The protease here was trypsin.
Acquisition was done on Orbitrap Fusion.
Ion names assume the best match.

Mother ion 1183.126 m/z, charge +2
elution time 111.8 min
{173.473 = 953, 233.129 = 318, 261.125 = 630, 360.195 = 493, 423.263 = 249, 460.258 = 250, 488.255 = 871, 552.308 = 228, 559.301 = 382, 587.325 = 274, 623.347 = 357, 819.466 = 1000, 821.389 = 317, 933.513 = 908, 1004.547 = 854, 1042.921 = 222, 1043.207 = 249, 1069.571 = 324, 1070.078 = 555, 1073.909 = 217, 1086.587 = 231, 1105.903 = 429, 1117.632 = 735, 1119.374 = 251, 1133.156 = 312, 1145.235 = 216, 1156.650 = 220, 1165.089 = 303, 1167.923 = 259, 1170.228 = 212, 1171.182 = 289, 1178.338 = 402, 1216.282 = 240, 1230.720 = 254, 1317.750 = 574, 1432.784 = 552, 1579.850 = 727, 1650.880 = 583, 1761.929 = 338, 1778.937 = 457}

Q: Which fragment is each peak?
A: 423.263 = y3 +YLK; 552.308 = y4 +E; 623.347 = y5 +A; 819.466 = y7 +PV; 933.513 = y8 +N; 1004.547 = y9 +A; 1117.632 = y10 +L; 1230.720 = y11 +L; 1317.750 = y12 +S; 1432.784 = y13 +D; 1579.850 = y14 +F; 1650.880 = y15 +A; 1778.937 = y16 +Q; 1069.571 = y19(2+) +PYV; 488.255 = b5; 587.325 = b6 +V; 1761.929 = y16-17; 460.258 = a5; 233.129 = int. PY-28; 261.125 = int. PY; 360.195 = int. VPY; 1070.078 = y19(2+) iso1

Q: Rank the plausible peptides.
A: GAVPYVQAFDSLLANPVAEYLK [99%]

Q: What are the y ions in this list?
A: y3, y4, y5, y7, y8, y9, y10, y11, y12, y13, y14, y15, y16 and y19.